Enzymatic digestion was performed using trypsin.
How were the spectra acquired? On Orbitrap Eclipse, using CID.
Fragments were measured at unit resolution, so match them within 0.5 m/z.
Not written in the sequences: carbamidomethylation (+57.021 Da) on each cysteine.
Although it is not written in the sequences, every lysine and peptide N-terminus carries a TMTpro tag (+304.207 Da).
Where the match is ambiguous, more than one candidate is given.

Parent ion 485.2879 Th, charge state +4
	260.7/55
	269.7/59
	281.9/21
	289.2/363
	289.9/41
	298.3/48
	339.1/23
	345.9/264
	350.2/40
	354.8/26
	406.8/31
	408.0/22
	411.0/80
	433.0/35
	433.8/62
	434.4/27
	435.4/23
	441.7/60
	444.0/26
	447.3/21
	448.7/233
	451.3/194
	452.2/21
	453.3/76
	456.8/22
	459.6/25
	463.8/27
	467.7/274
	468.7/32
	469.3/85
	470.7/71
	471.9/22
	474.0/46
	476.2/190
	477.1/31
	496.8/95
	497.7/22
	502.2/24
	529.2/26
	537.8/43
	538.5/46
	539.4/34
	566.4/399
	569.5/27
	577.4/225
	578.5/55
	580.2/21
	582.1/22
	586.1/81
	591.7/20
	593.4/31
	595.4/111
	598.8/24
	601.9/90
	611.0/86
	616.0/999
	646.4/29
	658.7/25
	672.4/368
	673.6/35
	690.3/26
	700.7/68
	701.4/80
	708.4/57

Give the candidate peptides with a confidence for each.
* QHELYVGVLGSK | very high

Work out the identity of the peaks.
y1 at 451.3, y1 13C at 452.2, b7++ at 566.4, y3-H2O at 577.4, y3-H2O 13C at 578.5, y3 at 595.4, b8++ at 616.0, b9++ at 672.4, b10++ at 701.4